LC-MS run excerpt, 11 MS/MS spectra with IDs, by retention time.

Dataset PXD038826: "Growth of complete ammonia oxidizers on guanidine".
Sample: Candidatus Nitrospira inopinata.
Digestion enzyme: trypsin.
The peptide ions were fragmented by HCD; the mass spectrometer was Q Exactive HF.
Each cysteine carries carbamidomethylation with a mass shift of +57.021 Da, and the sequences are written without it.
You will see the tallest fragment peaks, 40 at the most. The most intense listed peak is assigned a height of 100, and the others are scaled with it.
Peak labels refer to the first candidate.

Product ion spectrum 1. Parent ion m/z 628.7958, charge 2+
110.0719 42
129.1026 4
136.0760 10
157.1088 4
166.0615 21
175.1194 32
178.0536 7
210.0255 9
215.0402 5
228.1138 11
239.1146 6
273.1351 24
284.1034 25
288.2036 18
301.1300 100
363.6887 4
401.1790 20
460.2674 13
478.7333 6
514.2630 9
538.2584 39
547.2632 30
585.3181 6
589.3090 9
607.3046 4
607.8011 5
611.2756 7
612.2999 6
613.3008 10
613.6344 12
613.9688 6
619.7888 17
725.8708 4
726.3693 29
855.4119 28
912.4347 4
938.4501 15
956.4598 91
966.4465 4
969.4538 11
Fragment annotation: 175.1194 (y1), 460.2674 (y3), 589.3090 (y4), 726.3693 (y5), 363.6887 (y5++), 855.4119 (y6), 956.4598 (y7), 478.7333 (y7++), 547.2632 (y8++), 301.1300 (b2), 157.1088 (y1-H2O), 938.4501 (y7-H2O), 538.2584 (y8-H2O++), 273.1351 (a2), 619.7888 (parent-H2O++), 239.1146 (internal HT), 110.0719 (H immonium), 136.0760 (Y immonium)
Peptide matches:
1. YHTEHEWVR (very high, 99%)
Modifications: none
Elemental formula: C57H77N17O16
Source protein: Glycine cleavage system H protein (gcvH, A0A0S4KW57)

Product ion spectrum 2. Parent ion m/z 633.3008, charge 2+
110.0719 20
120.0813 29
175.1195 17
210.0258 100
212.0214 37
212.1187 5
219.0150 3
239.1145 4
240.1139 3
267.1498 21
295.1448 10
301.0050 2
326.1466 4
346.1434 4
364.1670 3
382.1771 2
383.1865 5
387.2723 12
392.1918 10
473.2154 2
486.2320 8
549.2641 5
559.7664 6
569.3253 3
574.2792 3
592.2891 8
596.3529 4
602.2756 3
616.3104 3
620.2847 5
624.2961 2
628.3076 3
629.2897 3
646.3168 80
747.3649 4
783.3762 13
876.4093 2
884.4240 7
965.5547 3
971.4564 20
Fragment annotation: 175.1195 (y1), 549.2641 (y5), 646.3168 (y6), 783.3762 (y7), 392.1918 (y7++), 884.4240 (y8), 971.4564 (y9), 486.2320 (y9++), 559.7664 (y10++), 295.1448 (b2), 382.1771 (b3), 620.2847 (b5), 628.3076 (y6-H2O), 629.2897 (y6-NH3), 383.1865 (y7-H2O++), 364.1670 (b3-H2O), 602.2756 (b5-H2O), 267.1498 (a2), 592.2891 (a5), 624.2961 (parent-H2O++), 239.1145 (internal TH), 326.1466 (internal STH), 473.2154 (internal FSTH), 110.0719 (H immonium), 120.0813 (F immonium)
Peptide matches:
1. FFSTHPSTGER (very high, 99%)
Modifications: none
Elemental formula: C56H80N16O18
Source protein: Putative Peptidase M48, Ste24p (Modular protein) (NITINOP_0597, A0A0S4KT78)

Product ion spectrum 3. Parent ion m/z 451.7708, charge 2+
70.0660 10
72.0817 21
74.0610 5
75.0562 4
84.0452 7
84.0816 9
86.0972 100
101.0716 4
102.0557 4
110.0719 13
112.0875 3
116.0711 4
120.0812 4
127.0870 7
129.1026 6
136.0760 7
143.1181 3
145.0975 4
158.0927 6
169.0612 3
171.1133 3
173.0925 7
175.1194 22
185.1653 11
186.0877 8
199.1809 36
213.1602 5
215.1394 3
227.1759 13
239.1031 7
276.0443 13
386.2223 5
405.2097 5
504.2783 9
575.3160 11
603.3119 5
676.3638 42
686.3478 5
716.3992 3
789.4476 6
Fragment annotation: 175.1194 (y1), 405.2097 (y3), 504.2783 (y4), 575.3160 (y5), 676.3638 (y6), 789.4476 (y7), 227.1759 (b2), 158.0927 (y1-NH3), 386.2223 (y7-H2O++), 199.1809 (a2), 143.1181 (internal AV-CO), 145.0975 (internal TA-CO), 171.1133 (internal AV), 173.0925 (internal TA), 215.1394 (internal LT), 72.0817 (V immonium), 74.0610 (T immonium), 84.0452 (E-H2O immonium), 86.0972 (L/I immonium), 102.0557 (E immonium), 112.0875 (R-NH3 immonium)
Peptide matches:
1. ILTAVTER (very high, 99%)
Modifications: none
Elemental formula: C39H71N11O13
Source protein: Beta-ketoacyl-[acyl-carrier-protein] synthase III (fabH, A0A0S4KSC0)

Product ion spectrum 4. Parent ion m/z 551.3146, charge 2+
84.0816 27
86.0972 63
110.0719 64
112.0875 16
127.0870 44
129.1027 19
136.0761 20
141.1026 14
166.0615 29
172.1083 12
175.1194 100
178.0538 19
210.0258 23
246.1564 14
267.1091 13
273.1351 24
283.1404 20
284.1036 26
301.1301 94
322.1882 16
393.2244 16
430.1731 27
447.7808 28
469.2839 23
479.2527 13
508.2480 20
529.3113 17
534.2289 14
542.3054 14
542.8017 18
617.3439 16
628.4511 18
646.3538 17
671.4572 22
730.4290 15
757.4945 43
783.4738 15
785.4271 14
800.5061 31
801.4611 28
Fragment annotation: 175.1194 (y1), 646.3538 (y6), 785.4271 (y7-NH3), 393.2244 (y7-NH3++), 542.3054 (parent-H2O++), 542.8017 (parent-NH3++), 86.0972 (L/I immonium), 112.0875 (R-NH3 immonium)
Peptide matches:
1. LWREGATLR (high, 90%)
Modifications: none
Elemental formula: C49H80N16O13
Source protein: STAS domain-containing protein (NITINOP_0168, A0A0S4KPN6)

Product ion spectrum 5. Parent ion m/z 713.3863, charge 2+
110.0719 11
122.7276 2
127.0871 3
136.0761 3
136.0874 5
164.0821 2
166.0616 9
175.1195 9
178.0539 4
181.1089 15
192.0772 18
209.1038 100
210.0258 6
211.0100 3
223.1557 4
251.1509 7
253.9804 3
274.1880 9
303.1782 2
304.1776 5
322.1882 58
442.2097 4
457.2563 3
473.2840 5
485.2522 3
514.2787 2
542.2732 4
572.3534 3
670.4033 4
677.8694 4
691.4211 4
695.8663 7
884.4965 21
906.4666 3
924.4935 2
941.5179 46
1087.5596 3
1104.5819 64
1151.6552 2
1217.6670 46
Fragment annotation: 175.1195 (y1), 303.1782 (y2), 473.2840 (y4), 572.3534 (y5), 884.4965 (y8), 941.5179 (y9), 1104.5819 (y10), 1217.6670 (y11), 677.8694 (y12++), 209.1038 (b2), 322.1882 (b3), 485.2522 (b4), 542.2732 (b5), 924.4935 (y9-NH3), 1087.5596 (y10-NH3), 304.1776 (b3-H2O), 181.1089 (a2), 457.2563 (a4), 514.2787 (a5), 223.1557 (internal HL-CO), 251.1509 (internal HL), 110.0719 (H immonium), 136.0761 (Y immonium)
Peptide matches:
1. AHLYGPNTVGLQR (very high, 99%)
Modifications: none
Elemental formula: C63H100N20O18
Source protein: Acyl-[acyl-carrier-protein]--UDP-N-acetylglucosamine O-acyltransferase (lpxA, A0A0S4KXR1)

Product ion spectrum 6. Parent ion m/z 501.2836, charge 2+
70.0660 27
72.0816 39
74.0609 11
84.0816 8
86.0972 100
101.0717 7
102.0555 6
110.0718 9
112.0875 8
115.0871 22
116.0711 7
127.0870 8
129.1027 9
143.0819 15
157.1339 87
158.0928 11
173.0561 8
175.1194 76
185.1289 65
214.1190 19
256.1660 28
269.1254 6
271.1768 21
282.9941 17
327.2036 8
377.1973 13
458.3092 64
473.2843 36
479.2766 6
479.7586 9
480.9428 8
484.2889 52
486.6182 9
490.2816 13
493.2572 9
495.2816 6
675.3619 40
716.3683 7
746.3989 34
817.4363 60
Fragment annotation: 175.1194 (y1), 377.1973 (y3), 490.2816 (y4), 675.3619 (y6), 746.3989 (y7), 817.4363 (y8), 185.1289 (b2), 256.1660 (b3), 327.2036 (b4), 158.0928 (y1-NH3), 157.1339 (a2), 115.0871 (internal AA-CO), 143.0819 (internal AA), 86.0972 (L/I immonium), 101.0717 (Q immonium), 112.0875 (R-NH3 immonium)
Peptide matches:
1. ALAAGQIAMR (very high, 99%)
Modifications: none
Elemental formula: C42H76N14O12S
Source protein: Indoleamine 2,3-dioxygenase (NITINOP_1554, A0A0S4KQ16)

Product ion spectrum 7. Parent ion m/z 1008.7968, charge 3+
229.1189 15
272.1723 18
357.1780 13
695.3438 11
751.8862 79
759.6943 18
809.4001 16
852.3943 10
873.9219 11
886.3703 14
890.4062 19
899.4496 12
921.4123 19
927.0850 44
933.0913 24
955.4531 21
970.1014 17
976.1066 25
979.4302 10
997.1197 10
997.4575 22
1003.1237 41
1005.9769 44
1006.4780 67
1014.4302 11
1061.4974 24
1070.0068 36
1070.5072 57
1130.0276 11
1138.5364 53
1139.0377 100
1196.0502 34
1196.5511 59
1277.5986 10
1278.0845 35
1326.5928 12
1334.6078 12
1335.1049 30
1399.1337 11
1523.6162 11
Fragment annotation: 272.1723 (y2), 899.4496 (y8), 695.3438 (y12++), 751.8862 (y13++), 809.4001 (y14++), 873.9219 (y15++), 955.4531 (y16++), 1005.9769 (y17++), 1070.0068 (y18++), 1138.5364 (y19++), 1196.0502 (y20++), 1334.6078 (y22++), 229.1189 (b2), 357.1780 (b3), 886.3703 (b7), 1014.4302 (b8), 997.4575 (y17-NH3++), 1061.4974 (y18-NH3++), 1130.0276 (y19-NH3++), 1003.1237 (parent-NH3+++), 1006.4780 (y17++ M+1), 1070.5072 (y18++ M+1), 1139.0377 (y19++ M+1), 1196.5511 (y20++ M+1), 1335.1049 (y22++ M+1)
Peptide matches:
1. VEQNYDHQTYEDLYGNRGTFAHNPR (very high, 99%)
Modifications: none
Elemental formula: C131H186N40O44
Source protein: Nitrite oxidoreductase, alpha subunit (nxrA, A0A0S4KRS1)

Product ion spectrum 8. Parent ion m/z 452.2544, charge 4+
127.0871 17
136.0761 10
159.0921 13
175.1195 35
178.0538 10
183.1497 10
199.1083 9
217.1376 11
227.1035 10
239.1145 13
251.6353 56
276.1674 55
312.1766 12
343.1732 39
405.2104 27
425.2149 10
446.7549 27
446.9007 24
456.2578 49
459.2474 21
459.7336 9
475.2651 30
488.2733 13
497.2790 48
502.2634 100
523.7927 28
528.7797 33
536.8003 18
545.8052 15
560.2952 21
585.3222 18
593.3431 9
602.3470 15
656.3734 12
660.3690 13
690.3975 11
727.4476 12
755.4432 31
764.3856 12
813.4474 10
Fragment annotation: 175.1195 (y1), 276.1674 (y2), 405.2104 (y3), 502.2634 (y4), 251.6353 (y4++), 813.4474 (y7), 343.1732 (b3), 456.2578 (b4), 656.3734 (b6), 755.4432 (b7), 446.7549 (b8++), 497.2790 (b9++), 545.8052 (b10++), 602.3470 (b11++), 488.2733 (b9-H2O++), 536.8003 (b10-H2O++), 593.3431 (b11-H2O++), 727.4476 (a7), 199.1083 (internal TP), 227.1035 (internal PE), 239.1145 (internal HT), 425.2149 (internal SVHT)
Peptide matches:
1. RADIISVHTPLTPETR (very high, 99%)
Modifications: none
Elemental formula: C78H132N24O25
Source protein: D-3-phosphoglycerate dehydrogenase (serA, A0A0S4KUY6)

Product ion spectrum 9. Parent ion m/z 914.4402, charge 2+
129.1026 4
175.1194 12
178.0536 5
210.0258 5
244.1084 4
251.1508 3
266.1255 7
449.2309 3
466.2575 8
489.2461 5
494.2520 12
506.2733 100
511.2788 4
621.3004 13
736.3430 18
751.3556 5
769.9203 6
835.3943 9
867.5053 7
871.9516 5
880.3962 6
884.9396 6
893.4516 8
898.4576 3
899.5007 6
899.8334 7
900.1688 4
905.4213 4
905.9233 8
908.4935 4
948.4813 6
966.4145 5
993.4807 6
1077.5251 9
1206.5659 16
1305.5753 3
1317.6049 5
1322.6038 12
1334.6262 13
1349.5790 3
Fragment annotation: 175.1194 (y1), 506.2733 (y4), 621.3004 (y5), 835.3943 (y7), 948.4813 (y8), 1077.5251 (y9), 1206.5659 (y10), 1334.6262 (y11), 736.3430 (y12++), 244.1084 (b2), 494.2520 (b4), 751.3556 (b6), 880.3962 (b7), 993.4807 (b8), 1322.6038 (b11), 489.2461 (y4-NH3), 1317.6049 (y11-NH3), 1305.5753 (b11-NH3), 466.2575 (a4), 905.9233 (parent-NH3++), 251.1508 (internal LH), 266.1255 (internal HQ)
Peptide matches:
1. WGLHQEEIVDDPAYR (very high, 99%)
Modifications: none
Elemental formula: C82H118N22O26
Source protein: Haem-binding uptake Tiki superfamily ChaN domain-containing protein (NITINOP_0884, A0A0S4KN31)

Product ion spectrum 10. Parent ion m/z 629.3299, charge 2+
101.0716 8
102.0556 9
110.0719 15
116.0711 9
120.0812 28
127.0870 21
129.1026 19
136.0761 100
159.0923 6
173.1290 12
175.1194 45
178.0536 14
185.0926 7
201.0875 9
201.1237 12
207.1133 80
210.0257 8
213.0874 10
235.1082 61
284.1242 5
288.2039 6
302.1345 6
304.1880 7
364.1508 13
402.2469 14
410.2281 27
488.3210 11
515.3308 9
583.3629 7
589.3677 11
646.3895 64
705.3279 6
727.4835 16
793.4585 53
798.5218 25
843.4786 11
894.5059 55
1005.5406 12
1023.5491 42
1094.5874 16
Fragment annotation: 175.1194 (y1), 288.2039 (y2), 488.3210 (y4), 589.3677 (y5), 646.3895 (y6), 793.4585 (y7), 894.5059 (y8), 1023.5491 (y9), 1094.5874 (y10), 235.1082 (b2), 364.1508 (b3), 1005.5406 (y9-H2O), 207.1133 (a2), 173.1290 (internal SI-CO), 201.0875 (internal AE), 201.1237 (internal SI), 284.1242 (internal AET-H2O), 302.1345 (internal AET), 102.0556 (E immonium), 120.0812 (F immonium), 136.0761 (Y immonium)
Peptide matches:
1. YAETFGTSILR (very high, 99%)
Modifications: none
Elemental formula: C57H88N14O18
Source protein: Multifunctional NAD(FAD)-dependent oxidoreductase/hodanese domain-/SirA-like redox domain/Peroxiredoxin domain-containing protein (NITINOP_0623, A0A0S4KR04)

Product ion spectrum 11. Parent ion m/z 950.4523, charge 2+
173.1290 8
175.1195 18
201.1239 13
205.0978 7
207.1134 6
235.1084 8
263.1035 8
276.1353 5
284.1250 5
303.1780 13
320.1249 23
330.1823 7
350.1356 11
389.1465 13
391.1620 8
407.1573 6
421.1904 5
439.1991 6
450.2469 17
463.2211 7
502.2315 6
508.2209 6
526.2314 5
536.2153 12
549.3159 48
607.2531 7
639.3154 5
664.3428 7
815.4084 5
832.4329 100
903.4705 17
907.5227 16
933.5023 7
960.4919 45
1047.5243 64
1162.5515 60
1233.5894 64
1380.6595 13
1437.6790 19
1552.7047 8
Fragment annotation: 175.1195 (y1), 303.1780 (y3), 450.2469 (y4), 549.3159 (y5), 664.3428 (y6), 832.4329 (y8), 903.4705 (y9), 960.4919 (y10), 1047.5243 (y11), 1162.5515 (y12), 1233.5894 (y13), 1380.6595 (y14), 1437.6790 (y15), 1552.7047 (y16), 201.1239 (b2), 463.2211 (b4), 815.4084 (y8-NH3), 330.1823 (b3-H2O), 502.2315 (b5-H2O), 173.1290 (a2), 205.0978 (internal GF), 207.1134 (internal SF-CO), 235.1084 (internal SF), 263.1035 (internal FD), 276.1353 (internal GFA), 284.1250 (internal PAD), 320.1249 (internal FDG), 350.1356 (internal SFD), 391.1620 (internal DGFA), 407.1573 (internal SFDG)
Peptide matches:
1. LSFDGFADSGAPADVFGAR (very high, 99%)
Modifications: none
Elemental formula: C85H122N22O28
Source protein: Putative Vitamin B12 transporter BtuB (NITINOP_2550, A0A0S4L0I7)